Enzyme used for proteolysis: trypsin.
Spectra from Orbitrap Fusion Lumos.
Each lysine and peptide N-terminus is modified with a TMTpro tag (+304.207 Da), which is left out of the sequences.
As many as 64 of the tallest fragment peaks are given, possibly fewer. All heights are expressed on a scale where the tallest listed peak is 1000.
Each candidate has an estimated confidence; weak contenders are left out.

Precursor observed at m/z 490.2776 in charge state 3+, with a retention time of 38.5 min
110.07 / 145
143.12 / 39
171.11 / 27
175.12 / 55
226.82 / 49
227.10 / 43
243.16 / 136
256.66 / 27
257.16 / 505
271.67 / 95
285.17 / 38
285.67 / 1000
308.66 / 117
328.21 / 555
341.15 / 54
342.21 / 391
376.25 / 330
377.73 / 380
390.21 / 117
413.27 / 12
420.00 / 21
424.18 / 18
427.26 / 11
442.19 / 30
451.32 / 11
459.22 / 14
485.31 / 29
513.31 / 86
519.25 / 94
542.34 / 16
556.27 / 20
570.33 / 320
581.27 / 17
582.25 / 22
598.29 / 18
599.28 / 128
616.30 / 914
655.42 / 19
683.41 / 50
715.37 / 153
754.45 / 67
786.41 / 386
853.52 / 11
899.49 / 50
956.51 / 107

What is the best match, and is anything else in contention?
1) AHGIAVPENTR (99%)

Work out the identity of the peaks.
110.07 immonium H; 143.12 int GI-CO; 171.11 int GI; 175.12 y1; 227.10 int PE; 257.16 b2++; 285.67 b3++; 308.66 y5++; 341.15 int PEN; 342.21 b4++; 376.25 b1; 377.73 b5++; 390.21 y3; 427.26 b6++; 442.19 int PENT; 485.31 a2; 513.31 b2; 519.25 y4; 542.34 a3; 570.33 b3; 598.29 y5-H2O; 599.28 y5-NH3; 616.30 y5; 655.42 a4; 683.41 b4; 715.37 y6; 754.45 b5; 786.41 y7; 853.52 b6; 899.49 y8; 956.51 y9

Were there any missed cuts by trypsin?
Zero missed sites.

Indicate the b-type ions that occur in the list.
b1, b2, b3, b4, b5 and b6.